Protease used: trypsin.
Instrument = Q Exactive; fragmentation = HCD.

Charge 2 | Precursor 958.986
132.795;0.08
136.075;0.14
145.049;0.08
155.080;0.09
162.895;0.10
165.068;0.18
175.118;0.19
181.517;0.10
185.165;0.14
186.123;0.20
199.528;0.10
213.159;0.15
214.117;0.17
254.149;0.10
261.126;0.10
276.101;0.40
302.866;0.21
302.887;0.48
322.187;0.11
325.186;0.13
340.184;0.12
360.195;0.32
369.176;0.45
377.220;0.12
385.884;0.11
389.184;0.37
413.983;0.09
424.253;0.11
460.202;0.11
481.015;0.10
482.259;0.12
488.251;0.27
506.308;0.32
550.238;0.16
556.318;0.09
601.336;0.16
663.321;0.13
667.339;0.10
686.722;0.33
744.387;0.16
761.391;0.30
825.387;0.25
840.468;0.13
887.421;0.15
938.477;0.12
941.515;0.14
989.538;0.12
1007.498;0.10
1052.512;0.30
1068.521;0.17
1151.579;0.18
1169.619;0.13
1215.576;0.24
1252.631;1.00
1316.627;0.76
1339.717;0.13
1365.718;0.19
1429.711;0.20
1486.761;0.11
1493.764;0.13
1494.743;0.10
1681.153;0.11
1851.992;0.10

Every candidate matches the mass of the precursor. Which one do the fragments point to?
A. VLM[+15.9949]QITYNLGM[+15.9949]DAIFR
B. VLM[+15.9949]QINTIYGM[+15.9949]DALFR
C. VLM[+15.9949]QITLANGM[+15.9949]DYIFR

A, sequence VLM[+15.9949]QITYNLGM[+15.9949]DAIFR. The counts of b and y ions that match are 13 for A, 10 for B and 9 for C.

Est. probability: 0.99
Fragment ions: Imm-Y 136.075 | y1 175.118 | a2 185.165 | b2 213.159 | y2 322.187 | b3 360.195 | int. LM[+15.9949]Q 389.184 | b4-CH4SO 424.253 | b4 488.251 | y4 506.308 | b5 601.336 | y7-CH4SO 761.391 | y7 825.387 | y8 938.477 | y9 1052.512 | y10-CH4SO 1151.579 | y10 1215.576 | y11-CH4SO 1252.631 | y11 1316.627 | y12-CH4SO 1365.718 | y12 1429.711 | y13-CH4SO 1493.764